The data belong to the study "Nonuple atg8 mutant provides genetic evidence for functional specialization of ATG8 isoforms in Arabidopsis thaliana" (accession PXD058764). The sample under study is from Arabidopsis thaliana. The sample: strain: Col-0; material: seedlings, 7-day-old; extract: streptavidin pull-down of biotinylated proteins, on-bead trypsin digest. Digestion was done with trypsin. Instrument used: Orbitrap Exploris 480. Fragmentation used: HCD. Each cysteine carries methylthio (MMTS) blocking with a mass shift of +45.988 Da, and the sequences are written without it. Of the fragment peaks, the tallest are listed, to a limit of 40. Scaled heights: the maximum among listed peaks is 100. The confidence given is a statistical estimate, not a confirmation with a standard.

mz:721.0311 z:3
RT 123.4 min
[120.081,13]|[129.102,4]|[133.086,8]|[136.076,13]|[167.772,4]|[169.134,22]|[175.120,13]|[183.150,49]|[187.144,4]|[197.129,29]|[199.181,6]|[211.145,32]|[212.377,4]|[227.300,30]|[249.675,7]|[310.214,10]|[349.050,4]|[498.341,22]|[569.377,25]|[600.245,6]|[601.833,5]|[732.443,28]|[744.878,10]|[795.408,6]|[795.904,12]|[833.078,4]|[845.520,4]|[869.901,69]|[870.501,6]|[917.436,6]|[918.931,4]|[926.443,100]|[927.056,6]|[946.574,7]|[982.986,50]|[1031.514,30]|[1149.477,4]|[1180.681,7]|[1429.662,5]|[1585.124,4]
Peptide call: VPIICTGNDFSTLYAPLIR with a sodium ion in place of a proton (+21.982 Da) (unlocalised)
Confidence in the match: high, 90%
Peak identities: {"y16 2+": 926.443, "y15 2+": 869.901, "y17 2+": 982.986, "int. PI-CO": 183.150, "int. PI": 211.145, "y18 2+": 1031.514, "b2": 197.129, "y6": 732.443, "y5": 569.377, "a2": 169.134, "y4": 498.341, "imm. F": 120.081, "imm. Y": 136.076, "y1": 175.120, "y14 2+ M+1": 795.904, "y13 2+": 744.878, "b3": 310.214, "y10": 1180.681, "y4 2+": 249.675, "y8": 946.574, "y14 2+": 795.408, "y16-H2O 2+": 917.436, "b13": 1429.662, "y7": 845.520}